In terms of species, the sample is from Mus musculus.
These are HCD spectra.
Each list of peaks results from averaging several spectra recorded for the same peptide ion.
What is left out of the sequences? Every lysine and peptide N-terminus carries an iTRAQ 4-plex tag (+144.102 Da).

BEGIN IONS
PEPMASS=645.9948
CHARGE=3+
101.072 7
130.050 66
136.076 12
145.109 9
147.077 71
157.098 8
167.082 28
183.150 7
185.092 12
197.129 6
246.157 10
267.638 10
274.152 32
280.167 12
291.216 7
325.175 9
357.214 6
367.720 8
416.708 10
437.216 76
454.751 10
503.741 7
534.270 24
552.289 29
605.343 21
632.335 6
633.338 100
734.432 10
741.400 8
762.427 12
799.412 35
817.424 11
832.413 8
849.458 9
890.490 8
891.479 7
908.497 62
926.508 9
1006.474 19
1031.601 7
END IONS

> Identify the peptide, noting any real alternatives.
1. EYPVPSLPTRQS[+79.9663]PLQ [probable]
2. EYPVPSLPT[+79.9663]RQSPLQ [outside chance]
Localization is not certain.

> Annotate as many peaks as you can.
imm Q = 101.072; y1-NH3 = 130.050; imm Y = 136.076; cleaved tag = 145.109; y1 = 147.077; int(PS-CO) = 157.098; int(PS-H2O) = 167.082; int(PS) = 185.092; int(PV) = 197.129; a1 = 246.157; b1 = 274.152; y3 = 357.214; b2 = 437.216; y8-H3PO4++ = 454.751; y8++ = 503.741; b3 = 534.270; a4 = 605.343; b4 = 633.338; b12-H3PO4++ = 741.400; b6-H2O = 799.412; b6 = 817.424; y8-H3PO4 = 908.497; y8 = 1006.474

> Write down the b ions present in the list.
b1, b2, b3, b4 and b6.

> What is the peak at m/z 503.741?
The identity of the m/z 503.741 peak is y8++: the last 8 residues (PTRQSPLQ), charge 2+.